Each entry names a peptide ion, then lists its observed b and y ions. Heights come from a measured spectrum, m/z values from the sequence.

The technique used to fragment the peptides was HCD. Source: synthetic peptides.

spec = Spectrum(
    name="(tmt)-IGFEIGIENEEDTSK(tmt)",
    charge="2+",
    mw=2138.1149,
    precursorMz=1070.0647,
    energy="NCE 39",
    peakList=[
    (343.254,55,"b1"),
    (376.276,50,"y1"),
    (400.276,47,"b2"),
    (463.308,37,"y2"),
    (547.344,43,"b3"),
    (564.355,82,"y3"),
    (676.387,100,"b4"),
    (679.382,24,"y4"),
    (789.471,28,"b5"),
    (808.425,14,"y5"),
    (846.492,37,"b6"),
    (937.468,7,"y6"),
    (959.576,11,"b7"),
    (1051.510,11,"y7"),
    (1088.619,9,"b8"),
    (1180.553,10,"y8"),
    (1202.662,4,"b9"),
    (1293.637,2,"y9"),
    (1331.704,4,"b10"),
    (1350.659,12,"y10"),
    (1460.747,2,"b11"),
    (1463.743,4,"y11"),
    (1575.774,3,"b12")
]
)

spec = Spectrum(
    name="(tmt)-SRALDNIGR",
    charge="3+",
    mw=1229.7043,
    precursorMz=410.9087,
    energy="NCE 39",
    peakList=[
    (175.119,36,"y1"),
    (232.140,26,"y2"),
    (237.155,22,"b2^2"),
    (272.674,6,"b3^2"),
    (317.202,5,"b1"),
    (329.216,5,"b4^2"),
    (345.224,17,"y3"),
    (386.729,100,"b5^2"),
    (443.751,76,"b6^2"),
    (457.762,2,"y8^2"),
    (459.267,62,"y4"),
    (500.293,7,"b7^2"),
    (528.804,15,"b8^2"),
    (574.294,35,"y5"),
    (657.424,1,"b4"),
    (687.378,9,"y6"),
    (758.416,9,"y7"),
    (772.451,3,"b5"),
    (886.494,5,"b6")
]
)

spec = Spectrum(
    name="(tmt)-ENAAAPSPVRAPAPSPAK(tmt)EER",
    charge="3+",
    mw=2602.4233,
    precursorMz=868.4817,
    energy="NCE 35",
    peakList=[
    (175.119,62,"y1"),
    (304.162,44,"y2"),
    (359.213,44,"b1"),
    (433.204,3,"y3"),
    (473.256,38,"b2"),
    (544.293,41,"b3"),
    (571.822,12,"y8^2"),
    (611.841,41,"b10^2"),
    (615.330,69,"b4"),
    (647.359,12,"b11^2"),
    (655.867,12,"y10^2"),
    (686.367,100,"b5"),
    (691.385,6,"y11^2"),
    (731.404,6,"b13^2"),
    (783.420,9,"b6"),
    (823.447,6,"b15^2"),
    (867.497,6,"y14^2"),
    (870.452,38,"b7"),
    (958.552,9,"y6"),
    (959.539,28,"y16^2"),
    (995.058,12,"y17^2"),
    (1030.576,16,"y18^2"),
    (1045.584,6,"y7"),
    (1066.095,6,"y19^2"),
    (1066.573,31,"b9"),
    (1123.116,19,"y20^2"),
    (1142.637,28,"y8"),
    (1150.642,6,"b19^2"),
    (1213.674,6,"y9"),
    (1215.163,28,"b20^2"),
    (1293.711,12,"b11"),
    (1310.727,56,"y10"),
    (1381.764,25,"y11")
]
)

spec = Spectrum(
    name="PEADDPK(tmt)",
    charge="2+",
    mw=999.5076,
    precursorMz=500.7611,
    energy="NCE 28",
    peakList=[
    (227.103,37,"b2"),
    (298.140,10,"b3"),
    (376.276,7,"y1"),
    (413.167,16,"b4"),
    (473.328,100,"y2"),
    (528.194,39,"b5"),
    (588.355,12,"y3"),
    (703.382,11,"y4"),
    (774.419,30,"y5")
]
)

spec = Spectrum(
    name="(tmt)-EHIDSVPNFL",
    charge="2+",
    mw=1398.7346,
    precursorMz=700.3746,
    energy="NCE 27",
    peakList=[
    (279.170,9,"y2"),
    (359.213,1,"b1"),
    (393.213,3,"y3"),
    (406.211,8,"b5^2"),
    (455.745,9,"b6^2"),
    (490.266,86,"y4"),
    (496.272,4,"b2"),
    (504.272,4,"b7^2"),
    (561.293,25,"b8^2"),
    (589.334,2,"y5"),
    (609.356,5,"b3"),
    (634.827,23,"b9^2"),
    (724.383,10,"b4"),
    (811.415,18,"b5"),
    (910.483,100,"b6"),
    (1121.579,6,"b8")
]
)

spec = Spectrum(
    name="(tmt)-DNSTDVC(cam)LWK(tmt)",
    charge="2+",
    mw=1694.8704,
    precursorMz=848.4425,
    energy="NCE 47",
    peakList=[
    (345.197,66,"b1"),
    (376.276,41,"y1"),
    (459.240,25,"b2"),
    (546.272,18,"b3"),
    (562.355,18,"y2"),
    (619.326,9,"y8^2"),
    (647.320,10,"b4"),
    (675.439,3,"y3"),
    (762.347,100,"b5"),
    (835.470,3,"y4"),
    (861.415,10,"b6"),
    (1021.446,4,"b7")
]
)

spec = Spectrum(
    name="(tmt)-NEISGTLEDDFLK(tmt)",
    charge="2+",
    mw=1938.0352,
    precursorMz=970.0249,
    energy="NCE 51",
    peakList=[
    (344.213,97,"b1"),
    (376.276,26,"y1"),
    (473.256,100,"b2"),
    (489.360,7,"y2"),
    (586.340,19,"b3"),
    (636.428,4,"y3"),
    (673.372,11,"b4"),
    (730.393,10,"b5"),
    (831.441,5,"b6")
]
)

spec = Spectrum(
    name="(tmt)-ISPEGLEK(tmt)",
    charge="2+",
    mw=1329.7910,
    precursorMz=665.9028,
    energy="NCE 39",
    peakList=[
    (343.254,100,"b1"),
    (376.276,79,"y1"),
    (430.286,75,"b2"),
    (451.263,2,"y6^2"),
    (505.318,46,"y2"),
    (527.339,2,"b3"),
    (618.402,15,"y3"),
    (656.382,22,"b4"),
    (675.424,56,"y4"),
    (713.403,25,"b5"),
    (804.466,16,"y5"),
    (826.487,11,"b6"),
    (901.519,57,"y6"),
    (955.530,10,"b7"),
    (988.551,43,"y7")
]
)

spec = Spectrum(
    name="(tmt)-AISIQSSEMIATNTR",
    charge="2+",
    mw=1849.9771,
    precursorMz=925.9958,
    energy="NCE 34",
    peakList=[
    (175.119,32,"y1"),
    (276.167,5,"y2"),
    (301.207,100,"b1"),
    (390.210,5,"y3"),
    (414.291,55,"b2"),
    (501.323,55,"b3"),
    (562.294,14,"y5"),
    (614.407,23,"b4"),
    (675.378,9,"y6"),
    (742.466,27,"b5"),
    (806.419,18,"y7"),
    (829.498,14,"b6"),
    (935.461,9,"y8"),
    (1022.494,9,"y9"),
    (1045.573,18,"b8"),
    (1109.526,23,"y10"),
    (1176.613,14,"b9"),
    (1237.584,18,"y11"),
    (1289.697,9,"b10"),
    (1350.668,9,"y12"),
    (1360.734,5,"b11"),
    (1437.700,27,"y13"),
    (1550.784,9,"y14")
]
)

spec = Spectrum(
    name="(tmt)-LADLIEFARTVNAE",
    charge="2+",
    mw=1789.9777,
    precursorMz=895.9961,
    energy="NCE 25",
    peakList=[
    (333.140,7,"y3"),
    (343.254,26,"b1"),
    (414.291,9,"b2"),
    (529.318,100,"b3"),
    (629.871,9,"b9^2"),
    (642.402,17,"b4"),
    (680.395,8,"b10^2"),
    (689.358,12,"y6"),
    (729.930,23,"b11^2"),
    (755.486,16,"b5"),
    (786.951,28,"b12^2"),
    (822.470,62,"b13^2"),
    (884.529,24,"b6"),
    (1031.597,10,"b7"),
    (1036.506,13,"y9"),
    (1149.590,10,"y10"),
    (1262.674,52,"y11")
]
)

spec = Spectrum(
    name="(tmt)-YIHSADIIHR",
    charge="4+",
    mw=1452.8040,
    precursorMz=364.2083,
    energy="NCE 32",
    peakList=[
    (156.593,11,"y2^2"),
    (175.119,53,"y1"),
    (213.135,3,"y3^2"),
    (269.677,2,"y4^2"),
    (312.178,70,"y2"),
    (316.839,1,"y8^3"),
    (322.192,26,"b3^2"),
    (327.190,2,"y5^2"),
    (362.709,2,"y6^2"),
    (365.708,26,"b4^2"),
    (393.234,36,"b1"),
    (401.226,9,"b5^2"),
    (406.225,2,"y7^2"),
    (425.262,26,"y3"),
    (458.740,100,"b6^2"),
    (506.318,43,"b2"),
    (538.346,7,"y4"),
    (643.377,7,"b3"),
    (653.373,9,"y5"),
    (724.410,3,"y6"),
    (811.442,3,"y7"),
    (916.473,6,"b6")
]
)